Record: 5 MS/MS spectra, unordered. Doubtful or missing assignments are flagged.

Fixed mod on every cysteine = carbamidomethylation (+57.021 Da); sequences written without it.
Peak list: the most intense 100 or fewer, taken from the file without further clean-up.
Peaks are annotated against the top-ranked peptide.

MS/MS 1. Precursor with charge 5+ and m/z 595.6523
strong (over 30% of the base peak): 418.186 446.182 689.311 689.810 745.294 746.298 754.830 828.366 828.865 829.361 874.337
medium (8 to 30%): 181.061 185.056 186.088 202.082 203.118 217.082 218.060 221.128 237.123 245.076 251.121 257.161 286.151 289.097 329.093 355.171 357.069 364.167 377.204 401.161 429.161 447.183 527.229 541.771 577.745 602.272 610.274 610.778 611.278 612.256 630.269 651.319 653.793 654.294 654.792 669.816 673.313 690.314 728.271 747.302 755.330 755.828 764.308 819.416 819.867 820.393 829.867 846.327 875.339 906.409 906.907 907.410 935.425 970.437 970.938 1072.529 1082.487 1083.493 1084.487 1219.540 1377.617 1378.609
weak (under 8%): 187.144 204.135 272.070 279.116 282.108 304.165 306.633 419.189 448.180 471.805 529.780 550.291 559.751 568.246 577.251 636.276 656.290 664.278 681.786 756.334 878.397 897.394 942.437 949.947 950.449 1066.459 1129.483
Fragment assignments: 186.088 is GAG internal; 204.135 is y(2); 217.082 is DE-CO internal; 218.060 is CG internal; 245.076 is DE internal; 251.121 is FM-CO internal; 279.116 is FM internal; 286.151 is b(2); 289.097 is CGA internal; 304.165 is GVF internal; 306.633 is b(5)-H2O²⁺; 364.167 is y(3); 418.186 is a(3); 419.189 is a(3) 13C; 429.161 is b(3)-NH3; 446.182 is b(3); 447.183 is b(3) 13C; 527.229 is y(4); 602.272 is a(5); 610.274 is y(9)²⁺; 610.778 is y(9)²⁺ 13C; 611.278 is y(9)²⁺ 13C2; 612.256 is b(5)-H2O; 630.269 is b(5); 653.793 is y(10)²⁺; 654.294 is y(10)²⁺ 13C; 654.792 is y(10)²⁺ 13C2; 689.311 is y(11)²⁺; 689.810 is y(11)²⁺ 13C; 690.314 is y(11)²⁺ 13C2; 728.271 is b(6)-NH3; 745.294 is b(6); 746.298 is b(6) 13C; 747.302 is b(6) 13C2; 754.830 is y(12)²⁺; 755.330 is y(12)²⁺ 13C; 755.828 is y(12)²⁺ 13C2; 756.334 is y(12)²⁺ 13C3; 820.393 is y(6); 828.366 is y(13)²⁺; 828.865 is y(13)²⁺ 13C; 829.361 is y(13)²⁺ 13C2; 829.867 is y(13)²⁺ 13C3; 874.337 is b(7); 875.339 is b(7) 13C; 906.409 is y(15)²⁺; 906.907 is y(15)²⁺ 13C; 907.410 is y(15)²⁺ 13C2; 935.425 is y(7); 970.437 is y(17)²⁺; 970.938 is y(17)²⁺ 13C; 1082.487 is y(8); 1083.493 is y(8) 13C; 1084.487 is y(8) 13C2; 1219.540 is y(9); 1377.617 is y(11); 1378.609 is y(11) 13C
Ranking:
#1 RECPSDECGAGVFMASHFDRHYCGK picked at isotope +1, probability 0.99
Molecular formula: C123H181N39O40S4
Monoisotopic mass: 2972.2211 Da
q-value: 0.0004
From protein: Ubiquitin-ribosomal protein eS31 fusion protein (RPS27A, P62979)

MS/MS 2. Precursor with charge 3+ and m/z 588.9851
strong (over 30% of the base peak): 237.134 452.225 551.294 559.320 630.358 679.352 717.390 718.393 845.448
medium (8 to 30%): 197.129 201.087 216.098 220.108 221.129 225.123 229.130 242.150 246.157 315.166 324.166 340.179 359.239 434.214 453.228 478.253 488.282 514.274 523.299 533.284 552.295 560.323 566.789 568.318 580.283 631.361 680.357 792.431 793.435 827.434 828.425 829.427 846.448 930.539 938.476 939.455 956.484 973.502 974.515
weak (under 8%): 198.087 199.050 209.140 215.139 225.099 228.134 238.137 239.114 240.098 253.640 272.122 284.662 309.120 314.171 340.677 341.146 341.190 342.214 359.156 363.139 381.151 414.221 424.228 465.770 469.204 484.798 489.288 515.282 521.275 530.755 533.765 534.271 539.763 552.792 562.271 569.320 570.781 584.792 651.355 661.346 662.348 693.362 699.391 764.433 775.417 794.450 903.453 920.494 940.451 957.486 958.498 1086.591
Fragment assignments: nothing assigned
Ranking: unassigned

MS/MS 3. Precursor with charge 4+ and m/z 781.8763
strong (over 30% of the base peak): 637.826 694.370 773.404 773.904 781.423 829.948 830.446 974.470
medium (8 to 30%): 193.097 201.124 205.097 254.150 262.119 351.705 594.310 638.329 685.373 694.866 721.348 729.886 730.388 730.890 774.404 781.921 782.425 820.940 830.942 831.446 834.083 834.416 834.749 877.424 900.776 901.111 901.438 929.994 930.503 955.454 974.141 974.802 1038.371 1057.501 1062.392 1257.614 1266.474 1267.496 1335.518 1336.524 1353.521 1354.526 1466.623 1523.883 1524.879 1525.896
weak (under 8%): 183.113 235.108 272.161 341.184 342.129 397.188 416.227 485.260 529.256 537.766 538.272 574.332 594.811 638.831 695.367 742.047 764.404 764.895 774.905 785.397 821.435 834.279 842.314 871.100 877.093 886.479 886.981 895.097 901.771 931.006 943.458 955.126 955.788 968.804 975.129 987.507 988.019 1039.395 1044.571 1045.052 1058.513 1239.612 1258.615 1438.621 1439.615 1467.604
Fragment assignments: 183.113 is SL-H2O internal; 201.124 is SL internal; 205.097 is b(2); 235.108 is YA internal; 254.150 is LSA-H2O internal; 262.119 is b(3); 272.161 is LSA internal; 351.705 is y(6)²⁺; 416.227 is y(7)²⁺; 485.260 is y(4)-NH3; 529.256 is y(9)-NH3²⁺; 537.766 is y(9)²⁺; 538.272 is y(9)²⁺ 13C; 594.310 is y(10)²⁺; 594.811 is y(10)²⁺ 13C; 637.826 is y(11)²⁺; 638.329 is y(11)²⁺ 13C; 638.831 is y(11)²⁺ 13C2; 685.373 is y(6)-NH3; 694.370 is y(12)²⁺; 694.866 is y(12)²⁺ 13C; 695.367 is y(12)²⁺ 13C2; 729.886 is y(13)²⁺; 730.388 is y(13)²⁺ 13C; 730.890 is y(13)²⁺ 13C2; 764.404 is y(14)-H2O²⁺; 764.895 is y(14)-NH3²⁺; 773.404 is y(14)²⁺; 773.904 is y(14)²⁺ 13C; 774.404 is y(14)²⁺ 13C2; 774.905 is y(14)²⁺ 13C3; 820.940 is y(15)-H2O²⁺; 821.435 is y(15)-H2O²⁺ 13C; 829.948 is y(15)²⁺; 830.446 is y(15)²⁺ 13C; 830.942 is y(15)²⁺ 13C2; 831.446 is y(15)²⁺ 13C3; 877.093 is y(23)³⁺; 877.424 is y(23)³⁺ 13C; 886.479 is y(16)²⁺; 886.981 is y(16)²⁺ 13C; 900.776 is y(24)³⁺; 901.111 is y(24)³⁺ 13C; 901.438 is y(24)³⁺ 13C2; 901.771 is y(24)³⁺ 13C3; 929.994 is y(17)²⁺; 930.503 is y(17)²⁺ 13C; 931.006 is y(17)²⁺ 13C2; 943.458 is y(8)-NH3; 955.126 is y(25)³⁺; 955.454 is y(25)³⁺ 13C; 955.788 is y(25)³⁺ 13C2; 974.141 is y(26)³⁺; 974.470 is y(26)³⁺ 13C; 974.802 is y(26)³⁺ 13C2; 975.129 is y(26)³⁺ 13C3; 987.507 is y(18)²⁺; 1038.371 is b(9); 1057.501 is y(9)-NH3; 1058.513 is y(9)-NH3 13C; 1239.612 is y(22)²⁺; 1257.614 is y(11)-NH3; 1258.615 is y(11)-NH3 13C; 1266.474 is b(11); 1335.518 is b(12)-H2O; 1336.524 is b(12)-H2O 13C; 1353.521 is b(12); 1354.526 is b(12) 13C; 1438.621 is a(13); 1439.615 is a(13) 13C; 1466.623 is b(13)
Ranking:
#1 GFGYAEFEDLDSLLSALSLNEESLGNRR with a sodium ion in place of a proton (+21.982 Da); the site is not settled, probability 0.90
From protein: Eukaryotic translation initiation factor 4B (EIF4B, P23588)

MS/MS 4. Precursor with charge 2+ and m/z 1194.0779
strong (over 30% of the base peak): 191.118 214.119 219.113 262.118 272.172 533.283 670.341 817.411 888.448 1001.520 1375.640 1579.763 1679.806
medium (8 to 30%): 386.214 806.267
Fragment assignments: 191.118 is a(2); 214.119 is VN internal; 219.113 is b(2); 262.118 is NF internal; 272.172 is y(2); 386.214 is y(3); 533.283 is y(4); 670.341 is y(5); 817.411 is y(6); 888.448 is y(7); 1001.520 is y(8); 1679.806 is y(15)
Ranking:
#1 FAVNFQTGFSGNDIAFHFNPR picked at isotope +1, probability 0.85
Molecular formula: C111H152N30O30
Monoisotopic mass: 2385.1291 Da
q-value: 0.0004
From protein: Galectin-9 (LGALS9, O00182)

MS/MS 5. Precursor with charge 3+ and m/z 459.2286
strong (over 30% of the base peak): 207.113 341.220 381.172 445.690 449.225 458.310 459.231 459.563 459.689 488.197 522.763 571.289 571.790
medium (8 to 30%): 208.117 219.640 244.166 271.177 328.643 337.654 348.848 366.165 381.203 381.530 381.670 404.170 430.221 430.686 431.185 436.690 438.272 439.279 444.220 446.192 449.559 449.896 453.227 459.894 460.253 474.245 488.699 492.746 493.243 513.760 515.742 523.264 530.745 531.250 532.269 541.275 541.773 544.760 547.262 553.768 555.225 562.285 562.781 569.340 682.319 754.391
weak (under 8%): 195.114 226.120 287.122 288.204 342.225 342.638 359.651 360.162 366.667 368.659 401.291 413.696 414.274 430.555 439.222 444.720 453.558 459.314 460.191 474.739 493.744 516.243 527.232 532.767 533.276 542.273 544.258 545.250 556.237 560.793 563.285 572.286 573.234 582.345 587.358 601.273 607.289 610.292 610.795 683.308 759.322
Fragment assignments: nothing assigned
Ranking: no confident match

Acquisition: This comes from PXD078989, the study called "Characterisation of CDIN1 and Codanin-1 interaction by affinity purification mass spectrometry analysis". The biological source of the sample is Homo sapiens. Digestion enzyme: trypsin. Instrument used: Q Exactive. Fragmentation used: HCD.